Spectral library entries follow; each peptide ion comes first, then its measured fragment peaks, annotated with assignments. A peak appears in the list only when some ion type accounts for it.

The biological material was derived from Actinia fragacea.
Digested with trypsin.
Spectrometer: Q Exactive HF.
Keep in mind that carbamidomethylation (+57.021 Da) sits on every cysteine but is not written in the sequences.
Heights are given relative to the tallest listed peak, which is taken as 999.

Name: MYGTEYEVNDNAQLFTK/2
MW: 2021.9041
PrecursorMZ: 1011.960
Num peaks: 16
136.075 244 imm(Y)
147.112 206 y1
248.160 346 y2
267.115 999 a2
295.109 336 b2
352.131 248 b3
395.227 413 y3
453.179 217 b4
508.310 302 y4
821.448 325 y7
874.330 196 b7
936.474 470 y8
1050.513 721 y9
1149.586 742 y10
1278.622 567 y11
1441.688 681 y12
Confidence: 99%

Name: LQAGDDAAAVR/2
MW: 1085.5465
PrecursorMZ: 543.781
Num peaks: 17
101.071 82 imm(Q)
175.119 350 y1
214.154 54 a2
225.122 195 b2-NH3
242.149 344 b2
244.092 41 internal-AGD
274.187 43 y2
313.187 56 b3
345.222 46 y3
416.259 88 y4
478.231 135 y10-H2O 2+
487.297 249 y5
602.324 185 y6
717.351 48 y7
774.371 277 y8
845.409 999 y9
956.444 203 y10-NH3
Confidence: 99%